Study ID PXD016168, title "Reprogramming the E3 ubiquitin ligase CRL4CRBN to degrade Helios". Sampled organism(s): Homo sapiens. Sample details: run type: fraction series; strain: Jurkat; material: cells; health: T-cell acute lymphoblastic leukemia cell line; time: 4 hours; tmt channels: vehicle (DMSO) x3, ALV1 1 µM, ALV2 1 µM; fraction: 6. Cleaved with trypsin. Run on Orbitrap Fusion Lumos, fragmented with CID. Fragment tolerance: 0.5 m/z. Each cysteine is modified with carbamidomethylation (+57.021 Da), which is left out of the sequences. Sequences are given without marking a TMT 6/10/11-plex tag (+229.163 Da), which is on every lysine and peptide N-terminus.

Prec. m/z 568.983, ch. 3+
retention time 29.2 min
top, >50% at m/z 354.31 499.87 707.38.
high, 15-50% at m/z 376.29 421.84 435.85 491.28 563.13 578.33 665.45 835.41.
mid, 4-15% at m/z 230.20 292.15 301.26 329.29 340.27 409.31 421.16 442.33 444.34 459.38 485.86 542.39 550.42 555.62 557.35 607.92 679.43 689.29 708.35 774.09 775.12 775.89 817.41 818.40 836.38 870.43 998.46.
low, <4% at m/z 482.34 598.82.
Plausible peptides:
#1 VLQHYQESDK | 0.99
Chemical formula: C70[13C]8H123N17[15N]2O23 | Calculated mass: 1703.9248 Da | Explained intensity: 85% | Protein: Mitochondrial carrier homolog 2 (MTCH2, Q9Y6C9)
Ions assigned:
ion	m/z
y4 or b4	707.38
y6²⁺ or b6²⁺	499.87
b4²⁺ or y4²⁺	354.31
b5²⁺	435.85
y5	835.41
y3	578.33
y2	491.28
y1	376.29
parent-H2O³⁺	563.13
b9²⁺	665.45
y8³⁺	421.84
b2	442.33
y5-NH3	818.40
b5	870.43
a3	542.39
y6 or b6	998.46
b8²⁺	607.92
y5-H2O²⁺	409.31
y9²⁺ or y4-H2O	689.29
b1	329.29
y5-H2O	817.41
y5 13C	836.38
a4	679.43
a1	301.26
b8-H2O²⁺	598.82